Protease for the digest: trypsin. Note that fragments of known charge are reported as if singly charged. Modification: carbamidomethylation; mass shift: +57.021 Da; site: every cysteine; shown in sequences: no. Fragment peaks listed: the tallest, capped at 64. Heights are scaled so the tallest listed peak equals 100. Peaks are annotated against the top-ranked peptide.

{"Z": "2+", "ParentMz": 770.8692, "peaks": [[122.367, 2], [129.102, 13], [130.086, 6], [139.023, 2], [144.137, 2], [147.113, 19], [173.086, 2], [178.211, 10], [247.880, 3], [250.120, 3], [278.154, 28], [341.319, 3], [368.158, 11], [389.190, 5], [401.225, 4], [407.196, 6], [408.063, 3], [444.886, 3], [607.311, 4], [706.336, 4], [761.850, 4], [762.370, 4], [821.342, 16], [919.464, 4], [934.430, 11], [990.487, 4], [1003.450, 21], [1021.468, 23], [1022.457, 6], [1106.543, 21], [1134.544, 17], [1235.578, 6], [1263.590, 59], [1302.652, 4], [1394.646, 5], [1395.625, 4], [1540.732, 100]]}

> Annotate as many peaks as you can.
147.113 -> y1 +K | 278.154 -> y2 +M | 407.196 -> y3 +E | 607.311 -> y5 +SI | 821.342 -> b6 | 934.430 -> b7 +L | 1021.468 -> b8 +S | 1134.544 -> b9 +I | 1263.590 -> b10 +E | 1394.646 -> b11 +M | 129.102 -> y1-18 | 130.086 -> y1-17 | 389.190 -> y3-18 | 1003.450 -> b8-18 | 1106.543 -> a9 | 1540.732 -> parent

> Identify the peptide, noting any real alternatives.
EREYNELSIEMK
How sure: 0.99

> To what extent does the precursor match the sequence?
Taking 770.8692 as the calculated m/z, the error equals 0.0 ppm.

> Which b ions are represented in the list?
b6, b7, b8, b9, b10 and b11.